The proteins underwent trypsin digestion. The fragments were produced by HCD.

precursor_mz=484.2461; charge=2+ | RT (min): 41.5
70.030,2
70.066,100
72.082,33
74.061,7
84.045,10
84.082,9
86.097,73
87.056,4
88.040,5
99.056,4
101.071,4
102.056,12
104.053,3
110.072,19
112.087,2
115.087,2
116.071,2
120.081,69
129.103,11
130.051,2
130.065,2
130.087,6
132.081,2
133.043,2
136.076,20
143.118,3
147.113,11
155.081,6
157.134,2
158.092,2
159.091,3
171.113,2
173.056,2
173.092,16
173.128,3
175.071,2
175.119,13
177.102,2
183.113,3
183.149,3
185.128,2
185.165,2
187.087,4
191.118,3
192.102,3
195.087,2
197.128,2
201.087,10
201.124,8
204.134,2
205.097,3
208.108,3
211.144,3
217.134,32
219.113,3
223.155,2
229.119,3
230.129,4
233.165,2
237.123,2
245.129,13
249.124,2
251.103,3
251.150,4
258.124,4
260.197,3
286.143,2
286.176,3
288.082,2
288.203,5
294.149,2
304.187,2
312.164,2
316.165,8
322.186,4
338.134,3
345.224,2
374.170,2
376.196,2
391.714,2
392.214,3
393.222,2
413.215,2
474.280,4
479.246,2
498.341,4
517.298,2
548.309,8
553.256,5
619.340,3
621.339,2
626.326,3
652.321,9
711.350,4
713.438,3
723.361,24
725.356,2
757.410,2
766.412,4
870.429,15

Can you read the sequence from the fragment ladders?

The precursor sits at m/z 484.2461 with charge 2+, so the neutral mass is 966.478 Da.

Starting from water plus a proton (19.018), the y series reads from the C-terminus:
y1 175.119: +156.101 = R
y3 393.222: +218.103 = a gap that may be A + F (this step gives no order)
y4 553.256: +160.034 = C(+57.02)
y5 652.321: +99.065 = V
y6 723.361: +71.040 = A
y7 870.429: +147.068 = F
Remaining mass between the last y ion and MH+: 97.06 = P

b series read N-terminus first; origin at a proton (1.007):
b2 245.129: +244.122 = a gap that may be F + P, or L/I + M (this step gives no order)
b3 316.165: +71.036 = A

Reading, N- to C-terminus: PFAVC(+57.02)(218.103 Da)R (unresolved stretches are given as masses).

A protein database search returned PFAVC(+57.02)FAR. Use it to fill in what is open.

The gap of 218.103 is FA, calculated 218.106.
Calculated mass 966.475 Da; observed 966.478 Da.

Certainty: confident
Marked peaks: 70.066 immonium P, 72.082 immonium V, 112.087 immonium R-NH3, 120.081 immonium F, 133.043 immonium C(cam), 143.118 AV-CO internal, 158.092 y1-NH3, 171.113 AV internal, 175.119 y1, 191.118 FA-CO internal, 217.134 a2, 219.113 FA internal, 245.129 b2, 316.165 b3, 376.196 y3-NH3, 393.222 y3, 553.256 y4, 652.321 y5, 723.361 y6, 870.429 y7